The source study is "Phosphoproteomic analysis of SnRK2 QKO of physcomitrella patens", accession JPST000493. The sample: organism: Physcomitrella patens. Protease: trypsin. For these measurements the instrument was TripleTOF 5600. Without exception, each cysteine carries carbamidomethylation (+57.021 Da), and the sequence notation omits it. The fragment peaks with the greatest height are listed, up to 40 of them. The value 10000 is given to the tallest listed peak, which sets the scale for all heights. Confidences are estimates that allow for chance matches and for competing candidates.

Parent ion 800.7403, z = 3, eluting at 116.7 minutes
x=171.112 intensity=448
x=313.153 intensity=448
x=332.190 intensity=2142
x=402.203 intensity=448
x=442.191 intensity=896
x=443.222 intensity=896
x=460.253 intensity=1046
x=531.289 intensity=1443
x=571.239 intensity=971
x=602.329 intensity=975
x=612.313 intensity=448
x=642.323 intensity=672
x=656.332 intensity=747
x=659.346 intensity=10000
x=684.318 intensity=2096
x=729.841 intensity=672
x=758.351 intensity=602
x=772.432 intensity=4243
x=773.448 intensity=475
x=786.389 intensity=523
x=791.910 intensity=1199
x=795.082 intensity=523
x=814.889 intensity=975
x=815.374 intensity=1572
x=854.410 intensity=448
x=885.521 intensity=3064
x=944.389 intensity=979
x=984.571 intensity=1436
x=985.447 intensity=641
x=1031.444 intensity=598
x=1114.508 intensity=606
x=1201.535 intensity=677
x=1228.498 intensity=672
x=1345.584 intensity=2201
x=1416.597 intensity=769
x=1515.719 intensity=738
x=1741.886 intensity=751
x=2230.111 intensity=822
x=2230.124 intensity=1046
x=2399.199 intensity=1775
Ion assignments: 332.190 (y3), 460.253 (y4), 531.289 (y5), 602.329 (y6), 659.346 (y7), 772.432 (y8), 885.521 (y9), 984.571 (y10), 2230.111 (y21), 171.112 (b2), 854.410 (b8), 985.447 (b9), 1114.508 (b10), 1201.535 (b11), 1515.719 (b14), 1741.886 (b16), 443.222 (y4-NH3), 642.323 (y7-NH3), 313.153 (internal PTN), 442.191 (internal PTNE), 571.239 (internal PTNEE), 684.318 (internal PTNEEL)
Candidate peptides:
#1 AVPTNEELMESSQVLLGAAQGQK (confidence 0.99)
Formula: C101H170N28O37S
Mass error: -0.5 ppm
Intensity explained: 69%
Bonds covered: 13 of 22
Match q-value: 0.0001
Observed mass: 2399.199 Da
Residues the ladder does not order: A1-V2, P3-L8, S12-Q13, G21-K23